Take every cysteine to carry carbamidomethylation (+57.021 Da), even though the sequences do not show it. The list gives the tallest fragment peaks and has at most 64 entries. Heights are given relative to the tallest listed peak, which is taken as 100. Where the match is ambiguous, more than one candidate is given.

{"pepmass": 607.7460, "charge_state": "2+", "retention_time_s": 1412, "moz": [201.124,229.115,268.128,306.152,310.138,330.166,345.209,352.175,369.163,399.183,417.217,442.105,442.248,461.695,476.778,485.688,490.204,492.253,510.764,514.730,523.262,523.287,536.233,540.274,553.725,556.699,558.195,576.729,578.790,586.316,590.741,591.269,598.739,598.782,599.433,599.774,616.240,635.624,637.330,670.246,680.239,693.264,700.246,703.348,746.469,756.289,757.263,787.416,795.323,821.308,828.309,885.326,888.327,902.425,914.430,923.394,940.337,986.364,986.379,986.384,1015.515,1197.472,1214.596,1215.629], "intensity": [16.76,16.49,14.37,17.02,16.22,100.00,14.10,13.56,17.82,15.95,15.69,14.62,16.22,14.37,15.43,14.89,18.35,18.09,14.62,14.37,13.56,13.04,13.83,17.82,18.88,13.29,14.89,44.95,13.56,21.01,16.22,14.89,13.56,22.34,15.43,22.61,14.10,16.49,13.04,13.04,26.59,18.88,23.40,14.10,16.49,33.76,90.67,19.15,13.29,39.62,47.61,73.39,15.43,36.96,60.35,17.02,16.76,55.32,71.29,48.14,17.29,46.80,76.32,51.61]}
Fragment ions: 700.246 y5; 757.263 y6 +G; 828.309 y7 +A; 885.326 y8 +G; 986.379 y9 +T; 229.115 b2 +DL; 330.166 b3 +T; 201.124 a2; 598.739 p-H2O²⁺
Matches:
- DLTGAGMM(+15.99)DCK [moderate, 75%]
- DLTGAGM(+15.99)MDCK [very weak, 25%]
The fragments leave the site open.
Protein match: Elongation factor Ts (tsf, Q57CX8)
Protein positions: 13-23
Measured neutral mass: 1213.477 Da

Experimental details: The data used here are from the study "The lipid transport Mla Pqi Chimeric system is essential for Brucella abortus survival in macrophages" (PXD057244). Species of origin: Brucella abortus. Recorded for this sample: material: cell lysate; extract: Strep-tag affinity pull-down of MpcA (MagStrep XT beads). Cleavage enzyme: trypsin. The instrument was timsTOF Pro.